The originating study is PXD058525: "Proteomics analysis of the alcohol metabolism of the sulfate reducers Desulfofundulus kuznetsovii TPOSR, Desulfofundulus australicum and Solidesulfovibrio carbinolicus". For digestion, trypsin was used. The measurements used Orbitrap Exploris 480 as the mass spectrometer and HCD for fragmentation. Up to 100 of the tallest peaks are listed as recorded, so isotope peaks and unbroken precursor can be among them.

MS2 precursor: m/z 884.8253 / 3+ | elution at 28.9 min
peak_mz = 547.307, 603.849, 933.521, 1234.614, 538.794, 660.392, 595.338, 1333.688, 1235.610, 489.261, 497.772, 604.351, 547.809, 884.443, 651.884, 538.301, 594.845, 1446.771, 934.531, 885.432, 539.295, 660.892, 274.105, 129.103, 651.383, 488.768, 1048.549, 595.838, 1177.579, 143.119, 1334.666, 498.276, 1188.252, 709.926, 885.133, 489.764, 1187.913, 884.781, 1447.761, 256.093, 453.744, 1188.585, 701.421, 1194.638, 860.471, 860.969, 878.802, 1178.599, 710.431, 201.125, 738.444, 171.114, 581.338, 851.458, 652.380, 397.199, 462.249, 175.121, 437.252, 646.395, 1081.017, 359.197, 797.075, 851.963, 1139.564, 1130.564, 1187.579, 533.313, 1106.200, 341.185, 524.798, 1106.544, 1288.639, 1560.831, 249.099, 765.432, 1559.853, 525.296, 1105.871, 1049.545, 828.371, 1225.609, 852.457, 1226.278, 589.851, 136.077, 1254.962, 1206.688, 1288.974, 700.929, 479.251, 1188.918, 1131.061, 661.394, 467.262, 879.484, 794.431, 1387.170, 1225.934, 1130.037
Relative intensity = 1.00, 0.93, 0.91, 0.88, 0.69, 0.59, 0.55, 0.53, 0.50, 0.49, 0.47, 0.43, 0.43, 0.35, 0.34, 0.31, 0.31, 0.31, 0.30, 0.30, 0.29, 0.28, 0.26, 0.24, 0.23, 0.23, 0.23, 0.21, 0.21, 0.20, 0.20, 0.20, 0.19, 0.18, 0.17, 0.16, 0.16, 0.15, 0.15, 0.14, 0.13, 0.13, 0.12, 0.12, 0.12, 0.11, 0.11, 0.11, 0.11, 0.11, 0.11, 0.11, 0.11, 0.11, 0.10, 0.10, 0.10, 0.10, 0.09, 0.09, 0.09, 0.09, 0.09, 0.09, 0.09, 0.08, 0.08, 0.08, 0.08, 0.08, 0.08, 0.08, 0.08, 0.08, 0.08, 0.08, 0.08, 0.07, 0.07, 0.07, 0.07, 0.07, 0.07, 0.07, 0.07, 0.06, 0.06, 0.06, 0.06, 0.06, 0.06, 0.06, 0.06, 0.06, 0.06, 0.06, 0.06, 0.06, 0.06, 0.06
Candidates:
#1 QHGRPPHLAVILVGEDPASQIYVR, confident
Modified residues: none; Formula: C119H190N36O33; Theoretical neutral mass: 2651.4296 Da; Precursor error: +9.2 ppm; Bond coverage: 13 of 23; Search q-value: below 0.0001
Fragment ions: 547.307 (b10^2+), 603.849 (b11^2+), 933.521 (y8), 1234.614 (y11), 538.794 (b10-17^2+), 660.392 (b12^2+), 595.338 (b11-17^2+), 1333.688 (y12), 1235.610 (y11 isotope), 489.261 (b9-17^2+), 497.772 (b9^2+), 604.351 (b11^2+ isotope), 547.809 (b10^2+ isotope), 651.884 (b12-17^2+), 538.301 (b10-18^2+), 594.845 (b11-18^2+), 1446.771 (y13), 934.531 (y8 isotope), 539.295 (b10-17^2+ isotope), 660.892 (b12^2+ isotope), 651.383 (b12-18^2+), 488.768 (b9-18^2+), 1048.549 (y9), 595.838 (b11-17^2+ isotope), 1177.579 (y10), 143.119 (int(AV-28)), 498.276 (b9^2+ isotope), 709.926 (b13^2+), 489.764 (b9-17^2+ isotope), 453.744 (b8-17^2+), 701.421 (b13-17^2+), 860.471 (b16^2+), 860.969 (b16^2+ isotope), 710.431 (b13^2+ isotope), 738.444 (b14^2+), 171.114 (int(AV)), 851.458 (b16-18^2+), 652.380 (b12-17^2+ isotope), 397.199 (b7-17^2+), 462.249 (b8^2+), 175.121 (y1), 437.252 (y3), 851.963 (b16-18^2+ isotope), 533.313 (y4-17), 249.099 (b2-17), 765.432 (y6), 1559.853 (y14), 1049.545 (y9 isotope), 852.457 (b16-18^2+ 2nd isotope), 136.077 (imm. Y), 1206.688 (b11), 700.929 (b13-18^2+), 479.251 (b4), 661.394 (b12^2+ 2nd isotope), 467.262 (y8^2+)